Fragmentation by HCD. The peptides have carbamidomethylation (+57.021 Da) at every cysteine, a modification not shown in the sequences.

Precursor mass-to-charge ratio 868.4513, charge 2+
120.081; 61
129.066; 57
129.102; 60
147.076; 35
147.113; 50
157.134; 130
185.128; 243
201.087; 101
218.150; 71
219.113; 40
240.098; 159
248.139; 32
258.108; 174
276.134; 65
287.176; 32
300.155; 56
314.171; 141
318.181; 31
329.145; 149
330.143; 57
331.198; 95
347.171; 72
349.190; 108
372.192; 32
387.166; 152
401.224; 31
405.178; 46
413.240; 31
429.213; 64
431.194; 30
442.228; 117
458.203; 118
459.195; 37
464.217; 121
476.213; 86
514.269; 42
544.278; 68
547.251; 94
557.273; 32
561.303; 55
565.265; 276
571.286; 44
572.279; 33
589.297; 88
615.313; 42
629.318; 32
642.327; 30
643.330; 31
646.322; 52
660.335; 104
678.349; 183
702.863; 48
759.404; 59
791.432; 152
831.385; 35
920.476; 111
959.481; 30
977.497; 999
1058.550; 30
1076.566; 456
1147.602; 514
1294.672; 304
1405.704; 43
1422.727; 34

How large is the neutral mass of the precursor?
1734.888 Da, from (m/z − 1.00728) × 2.

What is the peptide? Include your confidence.
LAEQFAVGEIITDMAK (secure, 99%)

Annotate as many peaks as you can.
m/z 120.081: imm(F)
m/z 129.102: y_1-H2O
m/z 147.113: y_1
m/z 157.134: a_2
m/z 185.128: b_2
m/z 201.087: internal AE
m/z 218.150: y_2
m/z 219.113: internal FA
m/z 240.098: internal EQ-H2O
m/z 248.139: internal QF-CO
m/z 258.108: internal EQ
m/z 276.134: internal QF
m/z 300.155: internal GEI
m/z 314.171: b_3
m/z 318.181: internal FAV
m/z 329.145: internal AEQ
m/z 347.171: internal QFA
m/z 349.190: y_3
m/z 387.166: internal EQF-H2O
m/z 405.178: internal EQF
m/z 413.240: internal GEII
m/z 442.228: b_4
m/z 464.217: y_4
m/z 476.213: internal AEQF
m/z 547.251: y_5-H2O
m/z 561.303: a_5
m/z 565.265: y_5
m/z 571.286: b_5-H2O
m/z 589.297: b_5
m/z 642.327: b_6-H2O
m/z 660.335: b_6
m/z 678.349: y_6
m/z 702.863: y_13-H2O^2
m/z 759.404: b_7
m/z 791.432: y_7
m/z 920.476: y_8
m/z 959.481: y_9-H2O
m/z 977.497: y_9
m/z 1058.550: b_10
m/z 1076.566: y_10
m/z 1147.602: y_11
m/z 1294.672: y_12
m/z 1405.704: y_13-NH3
m/z 1422.727: y_13

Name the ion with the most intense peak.
Assignment for m/z 977.497: y_9, i.e. the last 9 residues (GEIITDMAK), charge 1+.

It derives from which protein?
Serine/threonine-protein kinase VRK1 (VRK1, Q99986), residues 19 to 34.